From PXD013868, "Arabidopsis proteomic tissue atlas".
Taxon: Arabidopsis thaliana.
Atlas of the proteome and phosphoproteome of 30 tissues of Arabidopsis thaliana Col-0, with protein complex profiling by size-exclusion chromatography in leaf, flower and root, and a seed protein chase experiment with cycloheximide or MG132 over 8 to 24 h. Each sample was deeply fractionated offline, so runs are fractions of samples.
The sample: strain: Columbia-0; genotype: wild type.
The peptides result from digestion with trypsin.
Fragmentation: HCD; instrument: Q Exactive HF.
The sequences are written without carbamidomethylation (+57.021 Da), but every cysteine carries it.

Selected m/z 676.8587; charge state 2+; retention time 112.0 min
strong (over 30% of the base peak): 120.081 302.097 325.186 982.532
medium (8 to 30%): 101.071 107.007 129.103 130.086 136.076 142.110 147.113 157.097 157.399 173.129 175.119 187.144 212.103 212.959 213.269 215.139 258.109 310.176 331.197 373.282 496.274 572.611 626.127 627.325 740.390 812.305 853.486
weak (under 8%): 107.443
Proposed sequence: EGAIELLMSVYK, 0.99
Theoretical neutral mass: 1351.7057 Da; Matched intensity: 33%; Bonds covered: 8 of 11; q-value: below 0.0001; Neutral mass: 1351.703 Da; Order not shown by the fragments: E1-A3, S9-V10
Fragment assignments: 147.113 y1; 310.176 y2; 496.274 y4; 627.325 y5; 740.390 y6; 853.486 y7; 982.532 y8; 258.109 b3; 129.103 y1-H2O; 130.086 y1-NH3; 136.076 imm Y